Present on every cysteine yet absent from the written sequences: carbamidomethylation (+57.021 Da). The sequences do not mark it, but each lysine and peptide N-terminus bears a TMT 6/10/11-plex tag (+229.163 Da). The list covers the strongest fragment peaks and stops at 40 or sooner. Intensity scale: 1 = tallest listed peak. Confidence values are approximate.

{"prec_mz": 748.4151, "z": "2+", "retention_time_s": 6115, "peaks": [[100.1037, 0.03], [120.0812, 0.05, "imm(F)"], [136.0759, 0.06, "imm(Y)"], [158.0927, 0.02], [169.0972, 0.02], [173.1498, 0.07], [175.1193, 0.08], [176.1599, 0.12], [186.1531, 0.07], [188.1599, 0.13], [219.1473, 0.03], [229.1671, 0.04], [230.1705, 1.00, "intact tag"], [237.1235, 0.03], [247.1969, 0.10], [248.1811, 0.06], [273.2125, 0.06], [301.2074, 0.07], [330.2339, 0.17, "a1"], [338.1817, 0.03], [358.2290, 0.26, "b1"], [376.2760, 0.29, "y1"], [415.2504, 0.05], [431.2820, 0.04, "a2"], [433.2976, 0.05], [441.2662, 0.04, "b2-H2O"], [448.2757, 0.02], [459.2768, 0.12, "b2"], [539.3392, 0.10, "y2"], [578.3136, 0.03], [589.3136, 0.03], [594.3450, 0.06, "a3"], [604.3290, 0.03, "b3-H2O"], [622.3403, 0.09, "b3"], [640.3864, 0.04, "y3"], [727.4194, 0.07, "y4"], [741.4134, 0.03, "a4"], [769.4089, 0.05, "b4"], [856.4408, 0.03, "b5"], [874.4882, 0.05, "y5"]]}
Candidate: QTYFSTYK
Estimated probability: 99%
PTMs: only the fixed ones; Calculated monoisotopic mass: 1494.8124 Da; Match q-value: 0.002; Termini: one end was not made by the enzyme; Order not shown by the fragments: none

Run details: Proteolysis was carried out with trypsin. The spectra come from Q Exactive HF, and fragmentation was by HCD.